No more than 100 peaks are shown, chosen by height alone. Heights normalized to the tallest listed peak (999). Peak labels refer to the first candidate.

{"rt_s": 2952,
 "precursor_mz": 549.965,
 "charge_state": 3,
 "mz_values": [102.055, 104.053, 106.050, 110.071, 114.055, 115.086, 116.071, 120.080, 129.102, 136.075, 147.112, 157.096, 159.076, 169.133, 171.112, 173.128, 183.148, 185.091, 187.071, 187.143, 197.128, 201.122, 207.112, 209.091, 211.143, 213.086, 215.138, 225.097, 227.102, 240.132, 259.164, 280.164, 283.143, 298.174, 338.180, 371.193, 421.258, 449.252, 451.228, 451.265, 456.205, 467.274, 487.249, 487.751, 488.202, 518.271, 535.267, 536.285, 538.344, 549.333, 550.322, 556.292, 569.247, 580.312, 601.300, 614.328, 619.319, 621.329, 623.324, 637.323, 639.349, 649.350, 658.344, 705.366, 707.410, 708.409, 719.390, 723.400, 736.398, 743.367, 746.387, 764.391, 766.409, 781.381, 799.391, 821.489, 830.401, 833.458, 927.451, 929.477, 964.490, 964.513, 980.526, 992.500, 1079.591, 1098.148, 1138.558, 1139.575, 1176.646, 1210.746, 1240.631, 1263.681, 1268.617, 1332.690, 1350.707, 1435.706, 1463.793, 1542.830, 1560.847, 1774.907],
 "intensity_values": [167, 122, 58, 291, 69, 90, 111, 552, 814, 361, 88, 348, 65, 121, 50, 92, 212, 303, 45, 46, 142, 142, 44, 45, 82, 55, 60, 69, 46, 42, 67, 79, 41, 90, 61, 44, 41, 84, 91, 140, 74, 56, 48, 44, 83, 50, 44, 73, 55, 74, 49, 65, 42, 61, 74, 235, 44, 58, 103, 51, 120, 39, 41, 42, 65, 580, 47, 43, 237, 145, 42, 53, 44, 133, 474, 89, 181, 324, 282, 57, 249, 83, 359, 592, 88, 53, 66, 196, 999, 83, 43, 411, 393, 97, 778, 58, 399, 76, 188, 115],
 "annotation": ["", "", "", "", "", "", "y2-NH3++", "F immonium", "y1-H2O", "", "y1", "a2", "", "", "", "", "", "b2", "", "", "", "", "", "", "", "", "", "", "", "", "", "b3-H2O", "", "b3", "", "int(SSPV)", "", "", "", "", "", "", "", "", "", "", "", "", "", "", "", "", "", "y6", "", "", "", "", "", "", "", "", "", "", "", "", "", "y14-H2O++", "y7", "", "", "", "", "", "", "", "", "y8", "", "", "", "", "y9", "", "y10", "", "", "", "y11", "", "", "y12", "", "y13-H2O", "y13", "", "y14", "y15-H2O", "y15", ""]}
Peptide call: SPLSSPVFPRAGFGTK
Confidence: very strong, 99%
Formula: C76H118N20O21 | Explained intensity: 43% | Bond coverage: 11 of 15 | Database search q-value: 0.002 | Protein: Desmin (Des, P31001) | Precursor neutral mass: 1646.873 Da

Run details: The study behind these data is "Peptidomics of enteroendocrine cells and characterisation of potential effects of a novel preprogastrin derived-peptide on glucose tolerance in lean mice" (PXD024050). The specimen is from Mus musculus. Sample preparation did not include digestion with a protease. Note that the instrument was Q Exactive.